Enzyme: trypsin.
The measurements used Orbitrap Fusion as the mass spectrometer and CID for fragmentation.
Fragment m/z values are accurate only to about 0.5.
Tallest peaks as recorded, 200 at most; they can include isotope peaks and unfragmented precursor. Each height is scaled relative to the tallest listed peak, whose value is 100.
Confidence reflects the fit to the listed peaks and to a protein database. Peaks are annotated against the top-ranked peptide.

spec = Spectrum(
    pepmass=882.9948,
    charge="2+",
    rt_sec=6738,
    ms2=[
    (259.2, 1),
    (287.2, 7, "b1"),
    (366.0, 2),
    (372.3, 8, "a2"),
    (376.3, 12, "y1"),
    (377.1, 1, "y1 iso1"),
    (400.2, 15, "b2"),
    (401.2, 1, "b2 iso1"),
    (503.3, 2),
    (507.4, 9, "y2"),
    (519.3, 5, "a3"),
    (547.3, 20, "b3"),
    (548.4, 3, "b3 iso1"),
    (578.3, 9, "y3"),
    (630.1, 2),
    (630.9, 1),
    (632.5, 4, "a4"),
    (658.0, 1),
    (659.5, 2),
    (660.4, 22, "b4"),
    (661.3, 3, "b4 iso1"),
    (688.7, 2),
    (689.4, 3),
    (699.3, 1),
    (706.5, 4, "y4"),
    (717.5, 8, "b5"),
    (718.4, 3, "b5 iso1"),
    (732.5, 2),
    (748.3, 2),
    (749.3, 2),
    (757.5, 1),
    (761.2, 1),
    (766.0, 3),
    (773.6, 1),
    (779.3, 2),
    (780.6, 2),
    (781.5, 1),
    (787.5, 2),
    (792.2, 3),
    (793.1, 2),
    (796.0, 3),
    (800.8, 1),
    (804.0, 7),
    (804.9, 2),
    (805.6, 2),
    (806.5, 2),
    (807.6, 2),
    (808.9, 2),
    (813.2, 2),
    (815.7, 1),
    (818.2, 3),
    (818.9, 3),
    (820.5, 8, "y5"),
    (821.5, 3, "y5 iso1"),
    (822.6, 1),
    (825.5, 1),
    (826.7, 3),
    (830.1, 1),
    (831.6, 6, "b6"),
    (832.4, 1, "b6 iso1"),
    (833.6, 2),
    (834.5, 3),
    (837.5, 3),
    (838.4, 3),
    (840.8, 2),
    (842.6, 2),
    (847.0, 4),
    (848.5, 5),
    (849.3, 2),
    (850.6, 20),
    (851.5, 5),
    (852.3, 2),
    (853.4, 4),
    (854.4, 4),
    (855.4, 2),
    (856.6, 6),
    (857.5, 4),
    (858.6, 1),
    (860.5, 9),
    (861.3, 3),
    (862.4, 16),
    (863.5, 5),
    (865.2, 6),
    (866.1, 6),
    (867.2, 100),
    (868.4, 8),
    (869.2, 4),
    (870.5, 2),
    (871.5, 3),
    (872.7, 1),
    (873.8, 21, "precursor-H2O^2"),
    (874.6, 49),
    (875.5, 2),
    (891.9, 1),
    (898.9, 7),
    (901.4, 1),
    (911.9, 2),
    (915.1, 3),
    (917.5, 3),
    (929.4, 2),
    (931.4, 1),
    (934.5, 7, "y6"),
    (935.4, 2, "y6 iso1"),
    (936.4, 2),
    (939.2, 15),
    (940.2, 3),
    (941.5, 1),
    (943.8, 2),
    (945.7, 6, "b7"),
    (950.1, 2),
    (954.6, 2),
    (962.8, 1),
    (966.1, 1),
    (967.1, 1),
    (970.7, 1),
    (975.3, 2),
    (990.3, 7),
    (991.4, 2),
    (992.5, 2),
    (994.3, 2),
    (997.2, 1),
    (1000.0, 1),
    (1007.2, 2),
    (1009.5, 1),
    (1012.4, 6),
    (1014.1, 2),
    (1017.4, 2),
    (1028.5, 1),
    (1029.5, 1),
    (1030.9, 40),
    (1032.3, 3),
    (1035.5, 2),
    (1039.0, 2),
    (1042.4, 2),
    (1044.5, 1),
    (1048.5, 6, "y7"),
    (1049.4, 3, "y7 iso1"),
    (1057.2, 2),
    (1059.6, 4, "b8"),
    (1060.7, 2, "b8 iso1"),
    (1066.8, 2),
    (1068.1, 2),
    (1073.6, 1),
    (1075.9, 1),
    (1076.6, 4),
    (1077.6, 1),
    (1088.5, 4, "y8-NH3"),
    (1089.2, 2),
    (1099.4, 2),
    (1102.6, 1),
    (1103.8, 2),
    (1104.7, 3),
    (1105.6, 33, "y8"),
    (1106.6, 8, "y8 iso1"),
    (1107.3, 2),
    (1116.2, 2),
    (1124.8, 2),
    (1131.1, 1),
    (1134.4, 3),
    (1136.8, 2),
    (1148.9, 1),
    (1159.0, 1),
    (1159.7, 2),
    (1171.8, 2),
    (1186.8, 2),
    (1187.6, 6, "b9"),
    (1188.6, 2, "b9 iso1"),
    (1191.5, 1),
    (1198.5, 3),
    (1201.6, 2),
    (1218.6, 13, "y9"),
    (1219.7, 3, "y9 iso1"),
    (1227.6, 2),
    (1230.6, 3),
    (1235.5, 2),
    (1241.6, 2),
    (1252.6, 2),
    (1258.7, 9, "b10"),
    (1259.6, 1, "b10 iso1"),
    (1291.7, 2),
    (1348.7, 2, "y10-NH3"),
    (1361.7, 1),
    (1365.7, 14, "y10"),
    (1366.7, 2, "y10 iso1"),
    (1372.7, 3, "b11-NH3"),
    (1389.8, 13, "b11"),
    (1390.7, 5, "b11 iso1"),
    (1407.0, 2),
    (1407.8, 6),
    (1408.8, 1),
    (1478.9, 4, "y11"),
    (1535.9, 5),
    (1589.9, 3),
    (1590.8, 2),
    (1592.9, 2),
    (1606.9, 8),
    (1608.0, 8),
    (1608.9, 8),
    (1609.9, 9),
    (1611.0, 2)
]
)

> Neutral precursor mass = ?
It is 1763.975 Da, since (m/z − 1.00728) × 2 gives that value.

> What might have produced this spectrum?
1) [+229.1629]-GIFLGNNNQAMK[+229.1629] 0.99

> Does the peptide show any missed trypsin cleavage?
Zero.

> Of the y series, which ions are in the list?
y1, y2, y3, y4, y5, y6, y7, y8, y9, y10 and y11.